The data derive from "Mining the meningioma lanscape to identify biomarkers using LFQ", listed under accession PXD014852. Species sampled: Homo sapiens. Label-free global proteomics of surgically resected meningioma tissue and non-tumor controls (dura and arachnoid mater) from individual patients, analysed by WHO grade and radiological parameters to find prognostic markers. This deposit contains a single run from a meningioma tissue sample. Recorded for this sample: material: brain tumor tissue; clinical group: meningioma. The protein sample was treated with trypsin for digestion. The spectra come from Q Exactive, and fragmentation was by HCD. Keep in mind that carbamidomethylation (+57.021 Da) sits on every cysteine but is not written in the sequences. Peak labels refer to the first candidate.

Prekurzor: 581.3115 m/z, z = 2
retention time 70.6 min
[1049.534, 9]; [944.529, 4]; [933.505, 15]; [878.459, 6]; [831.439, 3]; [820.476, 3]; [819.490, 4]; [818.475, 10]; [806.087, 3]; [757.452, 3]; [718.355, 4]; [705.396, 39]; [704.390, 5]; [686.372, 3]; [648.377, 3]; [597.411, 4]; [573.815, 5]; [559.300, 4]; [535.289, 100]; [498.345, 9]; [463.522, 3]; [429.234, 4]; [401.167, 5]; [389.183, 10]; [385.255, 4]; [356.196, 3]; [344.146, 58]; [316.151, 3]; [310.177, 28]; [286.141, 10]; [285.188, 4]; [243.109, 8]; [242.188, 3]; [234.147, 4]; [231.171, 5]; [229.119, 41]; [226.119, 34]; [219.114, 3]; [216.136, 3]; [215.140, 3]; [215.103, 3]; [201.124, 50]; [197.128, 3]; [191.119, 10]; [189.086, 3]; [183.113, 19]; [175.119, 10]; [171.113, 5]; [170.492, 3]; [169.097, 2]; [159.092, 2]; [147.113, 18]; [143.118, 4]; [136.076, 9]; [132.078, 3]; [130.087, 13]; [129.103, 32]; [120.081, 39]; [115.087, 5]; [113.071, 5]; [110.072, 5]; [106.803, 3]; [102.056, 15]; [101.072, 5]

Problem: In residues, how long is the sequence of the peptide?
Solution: 10 residues in total.

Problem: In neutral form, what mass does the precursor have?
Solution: Neutral mass = 2 × (m/z − 1.00728) = 1160.608 Da.

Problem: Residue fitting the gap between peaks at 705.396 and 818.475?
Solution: Gap: 113.079 | Match: leucine or isoleucine (L/I) | Residue mass: 113.084

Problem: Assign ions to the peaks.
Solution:
ion	m/z
Imm-Q	101.072
y1-H2O	129.103
y1-NH3	130.087
Imm-Y	136.076
internal-IG-CO	143.118
y1	147.113
internal-IG	171.113
a2	201.124
internal-PQ	226.119
b2	229.119
internal-DIG	286.141
y2	310.177
a3	316.151
b3	344.146
internal-PQY	389.183
internal-DDIG	401.167
y4	535.289
y5	648.377
y6	705.396
y7	818.475
y8	933.505

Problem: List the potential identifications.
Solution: LDDIGLPQYK (very high, 99%)

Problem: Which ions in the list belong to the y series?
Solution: y1, y2, y4, y5, y6, y7 and y8.

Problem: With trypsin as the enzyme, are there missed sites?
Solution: None were missed.

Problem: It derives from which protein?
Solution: Liprin-beta-1 (PPFIBP1, Q86W92), residues 728 to 737; it is shared, with other genes numbering 1.

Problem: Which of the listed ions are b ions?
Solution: b2 and b3.